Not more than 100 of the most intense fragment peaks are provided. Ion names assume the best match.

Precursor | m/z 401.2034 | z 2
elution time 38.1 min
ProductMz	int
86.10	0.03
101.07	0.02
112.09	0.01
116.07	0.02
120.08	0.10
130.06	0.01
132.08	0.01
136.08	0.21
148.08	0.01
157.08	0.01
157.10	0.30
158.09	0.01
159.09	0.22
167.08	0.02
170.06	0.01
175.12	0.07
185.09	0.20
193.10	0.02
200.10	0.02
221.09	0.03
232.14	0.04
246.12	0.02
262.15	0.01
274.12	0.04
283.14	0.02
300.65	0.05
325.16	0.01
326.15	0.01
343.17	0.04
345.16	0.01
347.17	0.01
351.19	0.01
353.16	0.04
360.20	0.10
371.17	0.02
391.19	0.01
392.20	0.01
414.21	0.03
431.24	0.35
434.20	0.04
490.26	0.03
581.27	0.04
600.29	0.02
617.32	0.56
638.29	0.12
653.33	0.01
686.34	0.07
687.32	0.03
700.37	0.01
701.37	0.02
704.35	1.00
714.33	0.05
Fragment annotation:
704.35,y(6)
617.32,y(5)
431.24,y(4)
157.10,a(2)
159.09,imm W
185.09,b(2)
360.20,y(3)
175.12,y(1)
686.34,y(6)-H2O
300.65,y(5)-NH3^2
232.14,y(2)
343.17,a(3)
353.16,b(3)-H2O
274.12,internal SW
414.21,y(4)-NH3
687.32,y(6)-NH3
246.12,internal SW-CO
600.29,y(5)-NH3
167.08,b(2)-H2O
101.07,imm Q
371.17,b(3)
200.10,internal AQ
158.09,y(1)-NH3
345.16,internal SWA
392.20,precursor-H2O^2
112.09,imm R-NH3
Best match: PSWAQGR, very high, 99%
Peptide ends: one end was not made by the enzyme
Residues whose order the peaks leave open: none

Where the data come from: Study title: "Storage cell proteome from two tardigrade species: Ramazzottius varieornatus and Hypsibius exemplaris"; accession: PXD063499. Species in the dataset: Ramazzottius varieornatus and Hypsibius exemplaris. Conditions of this sample: material: storage cells; treatment: starved 48 h. The enzyme used for digestion was trypsin. Measured on Orbitrap Exploris 480 (HCD).